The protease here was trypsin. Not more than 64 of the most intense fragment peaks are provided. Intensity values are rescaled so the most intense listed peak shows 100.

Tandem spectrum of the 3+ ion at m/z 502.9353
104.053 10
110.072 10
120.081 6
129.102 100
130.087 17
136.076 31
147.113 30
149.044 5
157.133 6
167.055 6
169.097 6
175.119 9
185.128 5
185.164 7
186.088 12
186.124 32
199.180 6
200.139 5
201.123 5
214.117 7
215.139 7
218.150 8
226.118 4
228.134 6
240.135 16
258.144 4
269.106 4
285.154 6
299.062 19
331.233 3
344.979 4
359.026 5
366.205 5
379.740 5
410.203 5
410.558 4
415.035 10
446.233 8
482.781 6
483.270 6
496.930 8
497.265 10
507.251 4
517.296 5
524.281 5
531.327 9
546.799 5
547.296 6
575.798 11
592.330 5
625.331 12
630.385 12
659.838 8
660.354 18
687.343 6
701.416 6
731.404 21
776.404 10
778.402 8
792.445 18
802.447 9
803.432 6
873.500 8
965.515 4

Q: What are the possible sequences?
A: EKVGQYAAEIRDK
P(correct): 0.99
Close rivals: -

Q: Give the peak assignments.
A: 129.102: y1-H2O, 130.087: y1-NH3, 136.076: Imm-Y, 147.113: y1, 240.135: b2-H2O, 258.144: b2, 285.154: int VGQ, 366.205: y6^2+, 496.930: precursor-H2O^3+, 497.265: precursor-NH3^3+, 524.281: b5-H2O, 531.327: y4, 547.296: y9^2+, 575.798: y10^2+, 625.331: y11^2+, 687.343: b6-H2O, 731.404: y6, 776.404: b7, 802.447: y7, 965.515: y8

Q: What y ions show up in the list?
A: y1, y4, y6, y7, y8, y9, y10 and y11.